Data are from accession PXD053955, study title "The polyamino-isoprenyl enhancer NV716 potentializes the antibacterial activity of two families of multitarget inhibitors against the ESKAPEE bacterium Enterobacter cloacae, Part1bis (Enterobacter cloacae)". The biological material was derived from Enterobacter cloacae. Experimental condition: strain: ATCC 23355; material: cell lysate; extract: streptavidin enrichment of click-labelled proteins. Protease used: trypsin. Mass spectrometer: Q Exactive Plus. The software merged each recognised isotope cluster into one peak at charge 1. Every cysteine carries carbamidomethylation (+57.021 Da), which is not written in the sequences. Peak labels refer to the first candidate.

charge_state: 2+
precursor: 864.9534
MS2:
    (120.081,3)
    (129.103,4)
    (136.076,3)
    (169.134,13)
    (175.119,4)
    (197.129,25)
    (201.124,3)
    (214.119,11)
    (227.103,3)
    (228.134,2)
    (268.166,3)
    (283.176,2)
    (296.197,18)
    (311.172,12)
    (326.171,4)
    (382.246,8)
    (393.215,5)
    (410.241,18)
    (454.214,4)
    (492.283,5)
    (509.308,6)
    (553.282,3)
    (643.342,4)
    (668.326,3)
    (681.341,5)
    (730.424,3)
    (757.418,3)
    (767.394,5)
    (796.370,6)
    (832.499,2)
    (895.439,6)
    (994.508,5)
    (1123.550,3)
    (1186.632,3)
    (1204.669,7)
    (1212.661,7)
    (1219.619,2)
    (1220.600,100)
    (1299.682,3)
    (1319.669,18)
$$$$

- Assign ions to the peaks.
  454.214 [y3 +CFK], 553.282 [y4 +V], 681.341 [y5 +Q], 796.370 [y6 +N[Deamidated]], 895.439 [y7 +V], 994.508 [y8 +V], 1123.550 [y9 +E], 1220.600 [y10 +P], 1319.669 [y11 +V], 214.119 [b2 +VN], 311.172 [b3 +P], 410.241 [b4 +V], 509.308 [b5 +V], 129.103 [y1-H2O], 393.215 [b4-NH3], 492.283 [b5-NH3], 283.176 [a3], 382.246 [a4], 169.134 [internal PV-CO], 197.129 [internal PV], 227.103 [internal PE], 228.134 [internal QV], 296.197 [internal PVV], 326.171 [internal VPE], 668.326 [internal PEVVN[Deamidated]Q], 120.081 [immonium F]

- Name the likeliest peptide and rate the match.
  1. VNPVVPEVVN[Deamidated]QVCFK (98%)

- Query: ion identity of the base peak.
  The ion y10 gives the peak at m/z 1220.600; it corresponds to the last 10 residues (PEVVNQVCFK), charge 1+.

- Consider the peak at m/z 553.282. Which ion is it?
  The peak at m/z 553.282 is y4: the last 4 residues (VCFK), charge 1+.

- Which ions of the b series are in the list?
  b2, b3, b4 and b5.